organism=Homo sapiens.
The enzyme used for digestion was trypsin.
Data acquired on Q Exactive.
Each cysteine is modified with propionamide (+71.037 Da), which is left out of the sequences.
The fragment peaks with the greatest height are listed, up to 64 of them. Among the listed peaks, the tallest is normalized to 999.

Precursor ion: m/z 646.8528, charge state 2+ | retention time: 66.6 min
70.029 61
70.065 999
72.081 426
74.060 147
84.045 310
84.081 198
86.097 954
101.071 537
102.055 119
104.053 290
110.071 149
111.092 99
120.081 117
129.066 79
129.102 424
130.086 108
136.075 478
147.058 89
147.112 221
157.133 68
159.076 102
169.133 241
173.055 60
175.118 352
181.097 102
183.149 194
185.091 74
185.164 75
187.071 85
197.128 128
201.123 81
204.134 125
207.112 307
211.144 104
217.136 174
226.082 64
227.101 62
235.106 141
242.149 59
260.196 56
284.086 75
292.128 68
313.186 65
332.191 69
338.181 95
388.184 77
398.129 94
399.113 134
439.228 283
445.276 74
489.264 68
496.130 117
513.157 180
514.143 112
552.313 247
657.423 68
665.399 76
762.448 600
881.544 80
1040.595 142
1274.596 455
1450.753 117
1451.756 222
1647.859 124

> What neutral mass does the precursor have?
M = (m/z − 1.00728) × 2 = 1291.691 Da.

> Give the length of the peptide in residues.
11 residues long.

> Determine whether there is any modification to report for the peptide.
None.

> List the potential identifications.
AYQCVVLLQGK
Conf.: high, 99%

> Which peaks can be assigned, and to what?
immonium V 72.08
immonium Q-NH3 84.05
immonium K-NH3 84.08
immonium L/I 86.10
immonium Q 101.07
y1-H2O 129.10
y1-NH3 130.09
immonium Y 136.08
y1 147.11
y2 204.13
a2 207.11
b2 235.11
y3 332.19
y4 445.28
y6 657.42

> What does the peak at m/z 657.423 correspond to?
The peak at m/z 657.423 is y6: the last 6 residues (VLLQGK), charge 1+.

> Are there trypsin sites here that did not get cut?
It has none.

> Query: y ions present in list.
y1, y2, y3, y4 and y6.